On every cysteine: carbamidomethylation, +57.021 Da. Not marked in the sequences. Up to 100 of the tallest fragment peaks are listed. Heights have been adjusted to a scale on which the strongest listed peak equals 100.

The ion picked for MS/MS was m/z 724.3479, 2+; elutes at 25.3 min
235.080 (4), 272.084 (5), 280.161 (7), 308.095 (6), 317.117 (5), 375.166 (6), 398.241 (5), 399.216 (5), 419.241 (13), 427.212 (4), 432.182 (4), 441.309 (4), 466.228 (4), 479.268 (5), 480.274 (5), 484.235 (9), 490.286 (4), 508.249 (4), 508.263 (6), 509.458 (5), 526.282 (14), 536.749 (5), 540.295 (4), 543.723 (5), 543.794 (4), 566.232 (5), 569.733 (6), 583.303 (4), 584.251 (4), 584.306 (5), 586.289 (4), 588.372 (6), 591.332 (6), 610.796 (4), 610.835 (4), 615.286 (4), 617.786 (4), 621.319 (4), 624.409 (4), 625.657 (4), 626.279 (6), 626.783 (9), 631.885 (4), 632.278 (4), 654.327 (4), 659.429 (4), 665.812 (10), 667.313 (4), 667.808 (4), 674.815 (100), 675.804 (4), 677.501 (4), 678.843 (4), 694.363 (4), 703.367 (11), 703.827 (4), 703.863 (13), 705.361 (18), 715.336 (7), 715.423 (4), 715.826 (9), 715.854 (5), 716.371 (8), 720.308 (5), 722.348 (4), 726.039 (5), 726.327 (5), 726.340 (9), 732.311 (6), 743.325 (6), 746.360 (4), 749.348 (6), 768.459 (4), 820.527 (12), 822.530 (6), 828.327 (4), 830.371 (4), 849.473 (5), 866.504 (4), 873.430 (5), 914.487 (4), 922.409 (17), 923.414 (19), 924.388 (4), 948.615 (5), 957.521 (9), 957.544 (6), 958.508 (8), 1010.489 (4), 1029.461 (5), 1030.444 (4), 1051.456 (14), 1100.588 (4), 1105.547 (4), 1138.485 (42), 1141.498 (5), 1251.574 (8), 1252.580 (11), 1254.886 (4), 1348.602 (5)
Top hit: VPLSEGCSQALMR (99%)
Mods: only the fixed ones | Elemental formula: C59H102N18O20S2 | Mass error: -10.1 ppm | Cleavages seen: 10 of 12 | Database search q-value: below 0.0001 | Observed mass: 1446.681 Da | Residues whose order the peaks leave open: L11-R13
Identified fragments:
- y3, 419.241
- y4, 490.286
- y6, 705.361
- y8, 922.409
- y9, 1051.456
- y10, 1138.485
- y11, 1251.574
- y11(2+), 626.279
- y12, 1348.602
- y12(2+), 674.815
- b5, 526.282
- b6, 583.303
- b7, 743.325
- b8, 830.371
- b10, 1029.461
- y11-17(2+), 617.786
- y12-18(2+), 665.812
- b5-18, 508.263
- prec-18(2+), 715.336
- prec-17(2+), 715.826
- int PLSE, 427.212
- int PLSEG, 484.235
- y8 13C, 923.414
- y11 13C, 1252.580

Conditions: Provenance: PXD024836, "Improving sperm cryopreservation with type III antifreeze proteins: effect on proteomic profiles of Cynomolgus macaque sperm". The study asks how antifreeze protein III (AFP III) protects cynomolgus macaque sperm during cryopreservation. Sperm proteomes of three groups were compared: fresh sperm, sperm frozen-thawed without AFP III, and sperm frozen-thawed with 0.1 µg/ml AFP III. Cleavage enzyme: trypsin. Instrument of acquisition: timsTOF Pro.